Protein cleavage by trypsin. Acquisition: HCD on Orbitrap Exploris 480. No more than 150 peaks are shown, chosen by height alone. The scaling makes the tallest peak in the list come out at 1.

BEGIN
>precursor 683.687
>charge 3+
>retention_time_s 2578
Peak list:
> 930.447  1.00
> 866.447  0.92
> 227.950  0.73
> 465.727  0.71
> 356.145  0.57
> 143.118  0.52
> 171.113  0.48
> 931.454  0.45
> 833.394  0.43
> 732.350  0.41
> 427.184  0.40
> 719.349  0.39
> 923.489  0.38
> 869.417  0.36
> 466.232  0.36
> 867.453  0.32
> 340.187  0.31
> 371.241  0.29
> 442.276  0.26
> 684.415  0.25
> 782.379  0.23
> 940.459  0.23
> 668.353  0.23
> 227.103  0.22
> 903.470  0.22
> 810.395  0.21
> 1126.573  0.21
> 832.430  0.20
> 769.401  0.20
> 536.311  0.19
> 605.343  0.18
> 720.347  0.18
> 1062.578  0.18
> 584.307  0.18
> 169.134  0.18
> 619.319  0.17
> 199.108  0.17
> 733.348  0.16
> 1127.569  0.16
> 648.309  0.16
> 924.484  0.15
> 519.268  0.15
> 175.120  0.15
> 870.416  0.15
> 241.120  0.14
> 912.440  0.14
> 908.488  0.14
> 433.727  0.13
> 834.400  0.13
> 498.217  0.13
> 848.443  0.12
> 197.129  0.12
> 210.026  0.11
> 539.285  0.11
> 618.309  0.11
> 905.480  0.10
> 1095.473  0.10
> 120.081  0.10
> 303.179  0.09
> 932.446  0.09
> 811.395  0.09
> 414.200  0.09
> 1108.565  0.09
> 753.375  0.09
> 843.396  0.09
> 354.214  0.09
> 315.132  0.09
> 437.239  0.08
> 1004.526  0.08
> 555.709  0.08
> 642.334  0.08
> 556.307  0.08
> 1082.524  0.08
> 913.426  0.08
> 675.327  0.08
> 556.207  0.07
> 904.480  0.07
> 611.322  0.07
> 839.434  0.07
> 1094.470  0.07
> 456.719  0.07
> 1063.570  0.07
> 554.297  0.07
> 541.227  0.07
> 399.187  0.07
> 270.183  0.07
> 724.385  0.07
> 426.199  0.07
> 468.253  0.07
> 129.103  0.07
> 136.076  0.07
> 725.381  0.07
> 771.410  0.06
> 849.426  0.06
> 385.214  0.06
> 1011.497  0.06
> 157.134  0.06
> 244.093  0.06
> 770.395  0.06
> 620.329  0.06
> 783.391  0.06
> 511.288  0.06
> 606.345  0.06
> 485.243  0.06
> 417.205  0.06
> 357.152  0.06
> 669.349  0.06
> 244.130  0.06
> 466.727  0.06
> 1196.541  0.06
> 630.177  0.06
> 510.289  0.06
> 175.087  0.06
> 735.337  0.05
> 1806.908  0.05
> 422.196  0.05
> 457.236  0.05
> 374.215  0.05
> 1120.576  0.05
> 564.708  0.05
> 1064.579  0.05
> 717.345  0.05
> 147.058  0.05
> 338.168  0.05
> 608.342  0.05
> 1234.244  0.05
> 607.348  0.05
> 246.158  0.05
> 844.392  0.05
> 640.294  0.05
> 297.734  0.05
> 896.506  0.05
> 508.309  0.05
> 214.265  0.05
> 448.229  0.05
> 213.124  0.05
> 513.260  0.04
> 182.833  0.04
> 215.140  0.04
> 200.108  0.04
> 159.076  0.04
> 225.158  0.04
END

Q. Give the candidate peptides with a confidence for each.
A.
  GIVN[+0.9840]GAAPELPVPTGGPM[+15.9949]AGAR 95%

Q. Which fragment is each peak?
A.
143.118,a2
171.113,b2
175.120,y1
244.093,int(N[+0.9840]GA)
246.158,y2
270.183,b3
303.179,y3
315.132,int(N[+0.9840]GAA)
338.168,y7^2
340.187,int(PEL)
374.215,y4
385.214,b4
417.205,y9^2
433.727,y10-64^2
437.239,int(PELP)
456.719,y10-18^2
465.727,y10^2
466.232,y10^2+i
513.260,b6
536.311,int(PELPV)
584.307,b7
611.322,y13-18^2
618.309,y6
668.353,y8-64
675.327,y7
724.385,y15-18^2
732.350,y8
733.348,y8+i
769.401,y9-64
810.395,b9
811.395,b9+i
833.394,y9
834.400,y9+i
866.447,y10-64
867.453,y10-64+i
905.480,b10-18
912.440,y10-18
913.426,y10-17
923.489,b10
924.484,b10+i
930.447,y10
931.454,y10+i
1011.497,y11-18
1062.578,y12-64
1108.565,y12-18
1126.573,y12
1127.569,y12+i

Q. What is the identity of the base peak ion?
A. Identity of m/z 930.447: y10 - the last 10 residues (PTGGPMAGAR), charge 1+.

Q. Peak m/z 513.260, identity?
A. m/z 513.260 represents b6, namely the first 6 residues (GIVNGA), charge 1+.

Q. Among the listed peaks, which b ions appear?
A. b2, b3, b4, b6, b7, b9 and b10.

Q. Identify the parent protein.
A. V-type proton ATPase subunit B, brain isoform (Atp6v1b2, P62814, Mus musculus), residues 8 to 29.